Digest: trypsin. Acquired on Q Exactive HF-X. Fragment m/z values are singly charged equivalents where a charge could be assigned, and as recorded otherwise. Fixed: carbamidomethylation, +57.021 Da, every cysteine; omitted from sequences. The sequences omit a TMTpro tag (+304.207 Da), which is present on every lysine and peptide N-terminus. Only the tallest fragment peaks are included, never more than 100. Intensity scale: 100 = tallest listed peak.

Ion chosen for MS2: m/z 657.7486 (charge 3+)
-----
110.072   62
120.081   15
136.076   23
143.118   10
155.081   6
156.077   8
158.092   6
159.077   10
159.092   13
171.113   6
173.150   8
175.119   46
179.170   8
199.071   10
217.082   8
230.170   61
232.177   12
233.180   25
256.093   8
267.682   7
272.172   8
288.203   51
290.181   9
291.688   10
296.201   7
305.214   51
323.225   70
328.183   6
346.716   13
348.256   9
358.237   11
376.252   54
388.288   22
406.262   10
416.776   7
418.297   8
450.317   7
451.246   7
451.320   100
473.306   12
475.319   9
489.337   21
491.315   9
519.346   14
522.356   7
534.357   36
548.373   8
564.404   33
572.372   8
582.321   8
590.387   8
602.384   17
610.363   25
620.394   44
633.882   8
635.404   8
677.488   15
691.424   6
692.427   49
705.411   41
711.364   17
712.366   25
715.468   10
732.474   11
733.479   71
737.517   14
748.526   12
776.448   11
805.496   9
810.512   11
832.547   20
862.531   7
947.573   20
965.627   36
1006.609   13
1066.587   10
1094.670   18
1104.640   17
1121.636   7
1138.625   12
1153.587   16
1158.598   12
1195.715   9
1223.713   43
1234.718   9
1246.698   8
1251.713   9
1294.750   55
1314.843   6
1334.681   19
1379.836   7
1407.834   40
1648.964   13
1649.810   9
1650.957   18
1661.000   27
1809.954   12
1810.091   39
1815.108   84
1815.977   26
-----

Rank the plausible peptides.
KLDEEALLK
Assignment confidence: secure

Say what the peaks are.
{"y1": 451.320, "y2": 564.404, "y3": 677.488, "y4": 748.526, "y6": 1006.609, "y7": 1121.636, "y8": 1234.718, "b1": 737.517, "b3": 965.627, "b4": 1094.670, "b5": 1223.713, "b6": 1294.750, "b7": 1407.834, "a5": 1195.715, "a7": 1379.836, "cleaved tag": 305.214}

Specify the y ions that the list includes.
y1, y2, y3, y4, y6, y7 and y8.

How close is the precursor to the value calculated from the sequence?
Theoretical m/z = 657.7484, thus error = +0.3 ppm.

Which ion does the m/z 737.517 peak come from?
m/z 737.517: b1, the first residue (K), charge 1+.

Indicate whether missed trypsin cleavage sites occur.
Cleavage did not occur after K1; the total is 1.